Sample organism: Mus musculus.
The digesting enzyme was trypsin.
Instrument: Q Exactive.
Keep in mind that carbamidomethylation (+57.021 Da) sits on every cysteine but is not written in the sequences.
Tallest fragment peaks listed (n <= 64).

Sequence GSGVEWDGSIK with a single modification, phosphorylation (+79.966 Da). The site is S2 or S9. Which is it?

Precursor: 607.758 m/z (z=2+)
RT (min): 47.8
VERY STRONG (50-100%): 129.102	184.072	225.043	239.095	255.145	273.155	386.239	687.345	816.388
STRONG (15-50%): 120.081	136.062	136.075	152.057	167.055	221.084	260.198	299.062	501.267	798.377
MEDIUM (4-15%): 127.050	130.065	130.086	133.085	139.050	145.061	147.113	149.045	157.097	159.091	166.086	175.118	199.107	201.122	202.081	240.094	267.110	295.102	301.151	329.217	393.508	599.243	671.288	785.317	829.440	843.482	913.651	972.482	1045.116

S9 accounts for b2 at 145.061, b3 at 202.081 and b4 at 301.151, which S2 cannot do. Localized to S9: GSGVEWDGS[+79.9663]IK.

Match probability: 99%
Fragment assignments:
b2-H2O 127.050
y1-H2O 129.102
y1-NH3 130.086
b2 145.061
y1 147.113
imm(W) 159.091
b3-H2O 184.072
b3 202.081
y2 260.198
a4 273.155
b4 301.151
y3-H3PO4 329.217
y4-H3PO4 386.239
y5-H3PO4 501.267
y5 599.243
y6-H3PO4 687.345
y6 785.317
y7-H3PO4 816.388
y9-H3PO4 972.482